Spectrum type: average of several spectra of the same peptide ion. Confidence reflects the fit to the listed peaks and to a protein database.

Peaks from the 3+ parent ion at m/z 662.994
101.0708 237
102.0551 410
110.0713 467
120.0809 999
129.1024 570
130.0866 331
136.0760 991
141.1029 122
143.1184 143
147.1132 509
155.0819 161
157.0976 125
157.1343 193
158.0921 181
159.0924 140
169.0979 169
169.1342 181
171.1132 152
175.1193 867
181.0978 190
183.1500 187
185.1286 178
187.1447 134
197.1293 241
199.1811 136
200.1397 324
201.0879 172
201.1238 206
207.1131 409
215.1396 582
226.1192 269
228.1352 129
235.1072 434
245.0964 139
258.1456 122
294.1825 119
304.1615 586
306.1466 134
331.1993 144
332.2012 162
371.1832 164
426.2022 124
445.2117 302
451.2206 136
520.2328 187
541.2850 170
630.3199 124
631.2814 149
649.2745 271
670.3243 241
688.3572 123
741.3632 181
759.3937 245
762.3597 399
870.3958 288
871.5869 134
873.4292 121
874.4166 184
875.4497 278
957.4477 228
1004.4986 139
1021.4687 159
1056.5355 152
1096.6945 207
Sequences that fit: {"PM(ox)LSPQAELELLETDER": 0.99}
Modified residues: oxidation on M2
Monoisotopic mass: 1985.9616 Da
Matched intensity: 33%
Cleavages seen: 12 of 16
Fragment matches: 175.1193: y1, 304.1615: y2, 102.0551: E immonium, 762.3597: y6, 445.2117: b4, 870.3958: b8, 875.4497: y7, 649.2745: y5, 670.3243: b6, 101.0708: Q immonium, 181.0978: b2-CH4SO, 520.2328: y4, 741.3632: b7, 158.0921: y1-NH3, 201.0879: y3-H2O++, 631.2814: y5-H2O, 1004.4986: y8, 245.0964: b2, 426.2022: internal PQAE, 294.1825: b3-CH4SO

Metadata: In terms of species, the sample is from Escherichia coli. Fragmentation | HCD.